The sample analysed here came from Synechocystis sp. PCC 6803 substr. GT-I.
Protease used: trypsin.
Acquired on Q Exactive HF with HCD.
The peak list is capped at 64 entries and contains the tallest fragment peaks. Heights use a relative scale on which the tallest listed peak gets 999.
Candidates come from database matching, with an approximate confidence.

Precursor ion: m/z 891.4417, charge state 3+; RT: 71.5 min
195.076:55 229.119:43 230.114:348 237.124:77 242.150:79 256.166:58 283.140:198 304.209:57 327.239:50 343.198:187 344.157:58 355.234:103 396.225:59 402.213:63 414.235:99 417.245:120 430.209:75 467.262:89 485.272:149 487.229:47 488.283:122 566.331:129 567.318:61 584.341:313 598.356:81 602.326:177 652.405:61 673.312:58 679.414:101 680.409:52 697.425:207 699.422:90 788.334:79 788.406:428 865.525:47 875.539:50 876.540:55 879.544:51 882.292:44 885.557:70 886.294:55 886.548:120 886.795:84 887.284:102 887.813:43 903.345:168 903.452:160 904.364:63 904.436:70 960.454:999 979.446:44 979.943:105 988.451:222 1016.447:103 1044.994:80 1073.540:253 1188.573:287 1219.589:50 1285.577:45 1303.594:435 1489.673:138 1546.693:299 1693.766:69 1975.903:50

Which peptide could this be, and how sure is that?
TQLAAVLPANFGWDDLGDWNALER
ID confidence: secure, 99%

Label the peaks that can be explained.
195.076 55 ?
229.119 43 internal DL
230.114 348 b2
237.124 77 ?
242.150 79 internal QL
256.166 58 internal LAA
283.140 198 internal PAN
304.209 57 ?
327.239 50 ?
343.198 187 b3
344.157 58 ?
355.234 103 internal LAAV
396.225 59 b4-H2O
402.213 63 ?
414.235 99 b4
417.245 120 y3
430.209 75 internal PANF
467.262 89 b5-H2O
485.272 149 b5
487.229 47 internal PANFG
488.283 122 y4
566.331 129 b6-H2O
567.318 61 b6-NH3
584.341 313 b6
598.356 81 ?
602.326 177 y5
652.405 61 ?
673.312 58 internal PANFGW
679.414 101 b7-H2O
680.409 52 ?
697.425 207 b7
699.422 90 ?
788.334 79 ?
788.406 428 y6
865.525 47 ?
875.539 50 ?
876.540 55 ?
879.544 51 ?
882.292 44 ?
885.557 70 ?
886.294 55 ?
886.548 120 ?
886.795 84 ?
887.284 102 ?
887.813 43 ?
903.345 168 ?
903.452 160 ?
904.364 63 ?
904.436 70 ?
960.454 999 y8
979.446 44 y17-H2O^2
979.943 105 y17-NH3^2
988.451 222 y17^2
1016.447 103 ?
1044.994 80 y18^2
1073.540 253 y9
1188.573 287 y10
1219.589 50 ?
1285.577 45 y11-H2O
1303.594 435 y11
1489.673 138 y12
1546.693 299 y13
1693.766 69 y14
1975.903 50 y17

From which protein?
mannose-1-phosphate guanylyltransferase (rfbM, P74172), residues 266 to 289.

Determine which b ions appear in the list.
b2, b3, b4, b5, b6 and b7.